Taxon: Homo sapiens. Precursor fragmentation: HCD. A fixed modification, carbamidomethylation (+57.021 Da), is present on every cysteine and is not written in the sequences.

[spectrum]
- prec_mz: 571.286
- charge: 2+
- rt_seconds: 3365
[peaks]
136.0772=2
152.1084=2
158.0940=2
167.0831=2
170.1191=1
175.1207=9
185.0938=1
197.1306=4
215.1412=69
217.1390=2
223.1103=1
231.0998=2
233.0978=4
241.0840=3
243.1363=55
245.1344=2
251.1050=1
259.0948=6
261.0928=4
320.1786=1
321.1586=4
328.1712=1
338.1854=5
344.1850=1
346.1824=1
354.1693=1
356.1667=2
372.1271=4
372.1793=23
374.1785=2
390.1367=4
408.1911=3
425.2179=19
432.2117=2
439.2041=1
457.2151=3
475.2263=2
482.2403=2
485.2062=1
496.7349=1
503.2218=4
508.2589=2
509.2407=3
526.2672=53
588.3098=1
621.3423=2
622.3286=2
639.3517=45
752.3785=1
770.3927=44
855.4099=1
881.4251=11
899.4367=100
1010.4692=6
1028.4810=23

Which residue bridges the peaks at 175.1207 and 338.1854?
The spacing of 163.0647 matches tyrosine (Y), whose residue mass is 163.0633.

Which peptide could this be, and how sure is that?
LEEMLTSYR
Estimated probability: 99%

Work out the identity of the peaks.
136.0772 (imm. Y), 158.0940 (y1-NH3), 175.1207 (y1), 215.1412 (a2), 217.1390 (internal ML-CO), 223.1103 (internal SY-CO), 231.0998 (internal EE-CO), 233.0978 (internal EM-CO), 241.0840 (internal EE-H2O), 243.1363 (b2), 245.1344 (internal ML), 251.1050 (internal SY), 259.0948 (internal EE), 261.0928 (internal EM), 320.1786 (y5^2), 321.1586 (y2-NH3), 328.1712 (internal MLT-H2O), 338.1854 (y2), 344.1850 (a3), 346.1824 (internal MLT), 354.1693 (b3-H2O), 356.1667 (internal EML-H2O), 372.1271 (internal EEM-H2O), 372.1793 (b3), 374.1785 (internal EML), 390.1367 (internal EEM), 408.1911 (y3-NH3), 425.2179 (y3), 475.2263 (a4), 485.2062 (b4-H2O), 503.2218 (b4), 508.2589 (y4-H2O), 509.2407 (y4-NH3), 526.2672 (y4), 621.3423 (y5-H2O), 622.3286 (y5-NH3), 639.3517 (y5), 752.3785 (y6-H2O), 770.3927 (y6), 881.4251 (y7-H2O), 899.4367 (y7), 1010.4692 (y8-H2O), 1028.4810 (y8)

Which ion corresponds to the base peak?
The peak at m/z 899.4367 belongs to y7, i.e. the last 7 residues (EMLTSYR), charge 1+.

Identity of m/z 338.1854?
m/z 338.1854 is due to y2, that is, the last 2 residues (YR), charge 1+.